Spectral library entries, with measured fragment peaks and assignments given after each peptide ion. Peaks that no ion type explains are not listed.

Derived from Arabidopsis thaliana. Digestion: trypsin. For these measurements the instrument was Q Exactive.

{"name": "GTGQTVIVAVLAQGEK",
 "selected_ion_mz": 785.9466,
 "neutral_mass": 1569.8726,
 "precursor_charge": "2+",
 "msms": [[1027.618, 999, "y10"], [914.534, 602, "y9"], [1126.687, 418, "y11"], [1227.735, 370, "y12"], [815.465, 369, "y8"], [744.422, 163, "y7"], [532.275, 152, "y5"], [645.360, 151, "y6"], [526.263, 122, "b6-H2O"], [461.236, 90, "y4"], [639.348, 62, "b7-H2O"], [427.193, 55, "b5-H2O"], [544.276, 48, "b6"]]}
Est. probability: 0.99

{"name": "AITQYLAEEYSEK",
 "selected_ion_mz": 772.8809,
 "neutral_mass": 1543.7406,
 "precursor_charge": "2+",
 "msms": [[1131.527, 999, "y9"], [968.462, 648, "y8"], [855.377, 631, "y7"], [1360.635, 465, "y11"], [784.341, 222, "y6"], [1242.562, 206, "y10-NH3"], [1259.584, 191, "y10"], [526.253, 155, "y4"], [655.295, 137, "y5"], [621.295, 86, "y10-H2O++"], [577.298, 73, "b5"], [396.224, 44, "b4-H2O"], [559.284, 36, "b5-H2O"]]}
Est. probability: 0.99